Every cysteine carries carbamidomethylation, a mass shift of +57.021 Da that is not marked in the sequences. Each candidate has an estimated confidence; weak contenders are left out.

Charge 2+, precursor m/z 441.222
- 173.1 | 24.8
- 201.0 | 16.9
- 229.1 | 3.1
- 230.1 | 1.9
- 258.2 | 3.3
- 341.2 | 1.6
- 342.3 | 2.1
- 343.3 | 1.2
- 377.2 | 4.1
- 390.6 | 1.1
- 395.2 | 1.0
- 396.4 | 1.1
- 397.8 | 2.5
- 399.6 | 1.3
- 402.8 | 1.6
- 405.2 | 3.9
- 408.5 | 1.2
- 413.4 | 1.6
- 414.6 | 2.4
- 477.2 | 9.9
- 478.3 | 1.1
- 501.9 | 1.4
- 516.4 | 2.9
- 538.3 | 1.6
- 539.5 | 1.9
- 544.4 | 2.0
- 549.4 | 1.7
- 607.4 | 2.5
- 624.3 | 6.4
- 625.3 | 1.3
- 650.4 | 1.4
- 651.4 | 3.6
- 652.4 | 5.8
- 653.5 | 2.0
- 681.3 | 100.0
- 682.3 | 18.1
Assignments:
| m/z | ion |
|---|---|
| 477.2 | y4 |
| 624.3 | y5 |
| 681.3 | y6 |
| 397.8 | y7²⁺ |
| 201.0 | b2 |
| 405.2 | b4 |
| 607.4 | y5-NH3 |
| 173.1 | a2 |
| 377.2 | a4 |
| 478.3 | y4+i |
| 625.3 | y5+i |
| 682.3 | y6+i |
Best hit: SLGFSNEK
Confidence: 0.99
PTMs: none
Elemental formula: C38H60N10O14
Theoretical neutral mass: 880.4290 Da
Share of listed intensity explained: 80%
Bonds covered: 4 of 7
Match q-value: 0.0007
Source protein: Alanine--tRNA ligase (alaS, Q601M2)
Measured neutral mass: 880.429 Da
Order taken from the database: S5-K8

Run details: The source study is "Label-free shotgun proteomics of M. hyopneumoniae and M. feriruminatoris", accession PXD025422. Organisms in this study: Mesomycoplasma hyopneumoniae 232 and Mycoplasma feriruminatoris. The sample: strain: 232; material: cells; medium: Hayflick medium without glucose with 0.5% sodium pyruvate; time: 48 h growth. Protease: trypsin. These are CID spectra acquired on LTQ Orbitrap Velos. Expect fragment mass errors of up to 0.5 m/z.